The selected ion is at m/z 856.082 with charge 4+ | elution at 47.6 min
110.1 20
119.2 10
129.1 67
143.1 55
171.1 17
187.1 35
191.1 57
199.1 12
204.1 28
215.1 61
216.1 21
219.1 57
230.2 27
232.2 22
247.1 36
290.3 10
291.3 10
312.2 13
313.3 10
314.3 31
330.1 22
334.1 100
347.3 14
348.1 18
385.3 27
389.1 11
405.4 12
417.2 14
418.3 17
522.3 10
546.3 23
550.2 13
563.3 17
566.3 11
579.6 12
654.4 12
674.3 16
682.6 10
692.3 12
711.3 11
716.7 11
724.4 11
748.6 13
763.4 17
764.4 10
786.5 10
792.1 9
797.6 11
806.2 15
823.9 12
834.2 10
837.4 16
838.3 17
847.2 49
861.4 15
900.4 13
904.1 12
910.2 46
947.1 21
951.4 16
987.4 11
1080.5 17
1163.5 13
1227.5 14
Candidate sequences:
1. SMDMTQPEGEHSSHEGMEGMDMSHAESANSKG	90%
Chemical formula: C132H205N41O56S5
Backbone bonds with an ion: 13 of 31
Measured neutral mass: 3420.299 Da
Order taken from the database: S1-M2, M4-T5, P7-E18, G19-M22, S27-A28, K31-G32
Annotation:
110.1 20 immonium H
119.2 10 none
129.1 67 none
143.1 55 none
171.1 17 none
187.1 35 y2-NH3
191.1 57 a2
199.1 12 none
204.1 28 y2
215.1 61 none
216.1 21 none
219.1 57 b2
230.2 27 none
232.2 22 none
247.1 36 none
290.3 10 none
291.3 10 y3
312.2 13 none
313.3 10 none
314.3 31 none
330.1 22 none
334.1 100 b3
347.3 14 none
348.1 18 none
385.3 27 none
389.1 11 none
405.4 12 y4
417.2 14 none
418.3 17 none
522.3 10 none
546.3 23 y6-NH3
550.2 13 none
563.3 17 y6
566.3 11 b5
579.6 12 none
654.4 12 none
674.3 16 y7-H2O
682.6 10 none
692.3 12 y7
711.3 11 y14(2+)
716.7 11 none
724.4 11 none
748.6 13 none
763.4 17 y8
764.4 10 y8 isotope
786.5 10 none
792.1 9 none
797.6 11 none
806.2 15 none
823.9 12 none
834.2 10 none
837.4 16 none
838.3 17 none
847.2 49 none
861.4 15 none
900.4 13 y9
904.1 12 none
910.2 46 y26(3+)
947.1 21 none
951.4 16 none
987.4 11 y10
1080.5 17 none
1163.5 13 none
1227.5 14 none

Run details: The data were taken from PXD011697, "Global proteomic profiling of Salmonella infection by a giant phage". Sample organism: Salmonella phage SPN3US. Conditions of this sample: material: cells; medium: M9CA medium with glucose. enzyme=trypsin. Spectra from Orbitrap Fusion Lumos. Fragment tolerance: 0.5 m/z.